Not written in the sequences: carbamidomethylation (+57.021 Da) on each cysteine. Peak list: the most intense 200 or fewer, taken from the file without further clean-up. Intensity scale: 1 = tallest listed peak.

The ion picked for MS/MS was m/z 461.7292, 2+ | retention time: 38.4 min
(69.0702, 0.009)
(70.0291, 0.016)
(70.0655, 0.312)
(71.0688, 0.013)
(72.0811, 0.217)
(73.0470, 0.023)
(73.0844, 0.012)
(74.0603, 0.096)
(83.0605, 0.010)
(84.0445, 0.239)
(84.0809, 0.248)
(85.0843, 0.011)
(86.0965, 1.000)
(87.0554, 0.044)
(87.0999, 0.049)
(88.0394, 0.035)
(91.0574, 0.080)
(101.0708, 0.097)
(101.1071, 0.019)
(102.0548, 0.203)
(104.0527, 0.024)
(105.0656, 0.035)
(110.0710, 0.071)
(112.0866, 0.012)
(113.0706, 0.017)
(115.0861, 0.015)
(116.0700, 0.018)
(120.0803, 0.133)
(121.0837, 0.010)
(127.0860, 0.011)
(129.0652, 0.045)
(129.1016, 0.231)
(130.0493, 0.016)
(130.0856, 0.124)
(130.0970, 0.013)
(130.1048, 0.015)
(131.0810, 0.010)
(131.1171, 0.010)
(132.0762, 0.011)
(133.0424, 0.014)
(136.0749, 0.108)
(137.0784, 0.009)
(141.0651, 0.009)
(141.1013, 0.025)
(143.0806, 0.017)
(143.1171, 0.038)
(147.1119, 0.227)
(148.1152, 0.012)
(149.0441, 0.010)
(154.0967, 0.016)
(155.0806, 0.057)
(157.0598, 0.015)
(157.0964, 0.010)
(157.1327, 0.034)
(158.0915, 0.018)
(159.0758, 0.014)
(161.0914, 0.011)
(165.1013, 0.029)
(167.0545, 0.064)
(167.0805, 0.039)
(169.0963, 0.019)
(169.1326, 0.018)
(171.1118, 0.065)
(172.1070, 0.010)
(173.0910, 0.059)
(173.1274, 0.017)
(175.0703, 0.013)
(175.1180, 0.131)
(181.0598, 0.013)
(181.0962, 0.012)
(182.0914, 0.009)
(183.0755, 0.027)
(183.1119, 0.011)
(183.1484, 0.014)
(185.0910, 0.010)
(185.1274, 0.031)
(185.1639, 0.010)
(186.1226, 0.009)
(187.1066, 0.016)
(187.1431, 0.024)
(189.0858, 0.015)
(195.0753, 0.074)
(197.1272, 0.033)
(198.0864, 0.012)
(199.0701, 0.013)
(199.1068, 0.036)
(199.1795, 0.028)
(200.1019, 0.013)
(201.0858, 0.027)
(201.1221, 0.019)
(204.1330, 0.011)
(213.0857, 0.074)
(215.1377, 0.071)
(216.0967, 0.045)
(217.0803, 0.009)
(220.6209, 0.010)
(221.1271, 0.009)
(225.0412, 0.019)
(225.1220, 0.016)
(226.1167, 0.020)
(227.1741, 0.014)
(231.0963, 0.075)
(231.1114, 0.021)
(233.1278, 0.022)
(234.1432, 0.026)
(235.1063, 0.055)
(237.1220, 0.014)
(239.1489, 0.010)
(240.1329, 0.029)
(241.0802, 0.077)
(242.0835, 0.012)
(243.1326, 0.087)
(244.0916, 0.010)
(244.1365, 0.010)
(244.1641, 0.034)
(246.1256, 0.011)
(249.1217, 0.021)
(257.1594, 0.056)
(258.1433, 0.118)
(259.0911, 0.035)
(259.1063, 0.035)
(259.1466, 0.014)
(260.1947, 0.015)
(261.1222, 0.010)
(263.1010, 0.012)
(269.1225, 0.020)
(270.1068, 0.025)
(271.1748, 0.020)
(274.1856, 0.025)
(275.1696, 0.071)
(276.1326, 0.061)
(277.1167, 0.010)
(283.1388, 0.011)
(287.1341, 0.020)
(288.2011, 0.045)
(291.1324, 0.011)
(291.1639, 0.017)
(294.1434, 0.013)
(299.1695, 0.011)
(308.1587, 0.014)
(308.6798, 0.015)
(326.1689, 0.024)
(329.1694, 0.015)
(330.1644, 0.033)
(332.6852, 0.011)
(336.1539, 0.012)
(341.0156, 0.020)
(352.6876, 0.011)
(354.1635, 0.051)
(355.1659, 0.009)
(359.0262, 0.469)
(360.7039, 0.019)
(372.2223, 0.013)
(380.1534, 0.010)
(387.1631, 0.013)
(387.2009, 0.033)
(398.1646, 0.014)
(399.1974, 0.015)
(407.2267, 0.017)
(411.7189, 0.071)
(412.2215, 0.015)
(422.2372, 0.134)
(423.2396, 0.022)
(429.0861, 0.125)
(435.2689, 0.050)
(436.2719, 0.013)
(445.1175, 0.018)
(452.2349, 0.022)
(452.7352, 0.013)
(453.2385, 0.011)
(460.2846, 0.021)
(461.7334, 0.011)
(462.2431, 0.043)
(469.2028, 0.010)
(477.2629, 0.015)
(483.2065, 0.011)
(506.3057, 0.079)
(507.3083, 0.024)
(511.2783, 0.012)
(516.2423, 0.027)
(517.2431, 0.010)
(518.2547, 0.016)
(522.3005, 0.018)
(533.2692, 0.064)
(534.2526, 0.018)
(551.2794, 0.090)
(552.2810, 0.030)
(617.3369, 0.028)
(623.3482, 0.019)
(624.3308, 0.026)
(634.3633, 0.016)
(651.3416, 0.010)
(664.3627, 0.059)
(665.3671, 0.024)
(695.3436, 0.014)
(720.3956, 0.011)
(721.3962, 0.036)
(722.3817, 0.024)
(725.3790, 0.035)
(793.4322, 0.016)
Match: EELEFQK (high)
Elemental formula: C41H63N9O15; Theoretical neutral mass: 921.4444 Da; Bond coverage: 5 of 6; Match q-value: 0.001; Residues the ladder does not order: none
Labelled peaks:
y_1 147.1119
y_2 275.1696
y_3 422.2372
y_4 551.2794
y_5 664.3627
y_5++ 332.6852
b_2 259.0911
y_1-H2O 129.1016
y_1-NH3 130.0856
y_2-H2O 257.1594
y_2-NH3 258.1433
y_4-H2O 533.2692
y_4-NH3 534.2526
b_2-H2O 241.0802
b_3-H2O 354.1635
b_4-H2O 483.2065
a_1 102.0548
a_2 231.0963
int LEFQ 518.2547
Imm-E-H2O 84.0445
Imm-K-NH3 84.0809
Imm-L/I 86.0965
Imm-Q 101.0708
Imm-K 101.1071
Imm-F 120.0803
Imm-K-NH3 13C 85.0843
Imm-L/I 13C 87.0999
Imm-F 13C 121.0837
y_1 13C 148.1152
b_2-H2O 13C 242.0835
y_2-NH3 13C 259.1466
b_3-H2O 13C 355.1659
y_3 13C 423.2396
y_4 13C 552.2810
y_5 13C 665.3671
Probable second peptide in the scan: QAAESFIR [z=2] - y_1 175.1180, b_2 200.1019, y_2 288.2011, y_3 435.2689, y_4 522.3005, y_5 651.3416, y_6 722.3817

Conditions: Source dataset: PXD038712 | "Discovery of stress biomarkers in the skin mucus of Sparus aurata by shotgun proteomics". Taxon: Sparus aurata. Recorded for this sample: material: skin mucus; treatment: repeated net-handling. Digestion enzyme: trypsin. The instrument was Q Exactive.